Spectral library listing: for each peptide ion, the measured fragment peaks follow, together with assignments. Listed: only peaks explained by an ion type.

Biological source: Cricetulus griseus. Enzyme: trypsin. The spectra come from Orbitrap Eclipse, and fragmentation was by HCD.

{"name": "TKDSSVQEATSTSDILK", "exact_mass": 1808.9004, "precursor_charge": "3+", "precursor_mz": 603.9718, "mz": [230.149,260.196,373.688,438.209,501.224,519.234,575.341,600.295,618.307,676.386,746.368,763.416,864.464,875.407,917.494,935.509,1064.558], "intensity": [0.20,0.19,0.18,0.20,0.16,0.28,0.28,0.19,0.45,0.48,0.22,0.91,1.00,0.23,0.18,0.36,0.26], "annotation": ["b2","y2","b7²⁺","b8²⁺","b5-H2O","b5","y5","b6-H2O","b6","y6","b7","y7","y8","b8","y9-H2O","y9","y10"]}
Confidence in the match: 99%